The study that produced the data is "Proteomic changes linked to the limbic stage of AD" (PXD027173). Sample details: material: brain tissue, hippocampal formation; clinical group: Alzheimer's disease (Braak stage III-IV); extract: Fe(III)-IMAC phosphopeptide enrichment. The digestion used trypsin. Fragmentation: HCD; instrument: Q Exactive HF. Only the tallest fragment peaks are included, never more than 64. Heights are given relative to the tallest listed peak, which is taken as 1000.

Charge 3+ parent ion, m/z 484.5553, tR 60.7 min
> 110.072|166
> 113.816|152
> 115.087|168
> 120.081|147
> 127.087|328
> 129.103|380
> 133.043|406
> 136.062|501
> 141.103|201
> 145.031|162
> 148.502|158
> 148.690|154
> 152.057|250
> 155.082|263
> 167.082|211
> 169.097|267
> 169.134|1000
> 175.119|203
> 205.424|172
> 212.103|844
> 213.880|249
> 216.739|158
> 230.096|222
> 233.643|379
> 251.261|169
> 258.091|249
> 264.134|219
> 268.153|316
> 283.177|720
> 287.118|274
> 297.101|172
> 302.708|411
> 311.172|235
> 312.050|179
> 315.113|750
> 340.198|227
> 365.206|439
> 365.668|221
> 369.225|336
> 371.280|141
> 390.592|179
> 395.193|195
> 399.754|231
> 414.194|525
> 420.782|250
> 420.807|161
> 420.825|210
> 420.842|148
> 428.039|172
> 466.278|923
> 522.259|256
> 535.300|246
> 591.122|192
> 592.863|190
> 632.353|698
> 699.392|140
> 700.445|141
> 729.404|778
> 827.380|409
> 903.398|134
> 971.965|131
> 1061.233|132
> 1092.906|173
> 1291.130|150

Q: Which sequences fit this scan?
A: GGPVGPC(cam)PPS(ph)PPPR - 99%

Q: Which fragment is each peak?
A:
immonium C(cam): 133.043
y1: 175.119
b3: 212.103
y4²⁺: 233.643
y5-H3PO4²⁺: 268.153
a4: 283.177
b4: 311.172
internal GPC(cam): 315.113
y7-H3PO4²⁺: 365.206
y6²⁺: 365.668
y3: 369.225
y7²⁺: 414.194
y4: 466.278
y10-H3PO4²⁺: 522.259
y5-H3PO4: 535.300
y6-H3PO4: 632.353
y7-H3PO4: 729.404
y7: 827.380

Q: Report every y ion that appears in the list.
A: y1, y3, y4, y6 and y7.

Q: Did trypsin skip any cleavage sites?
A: None present.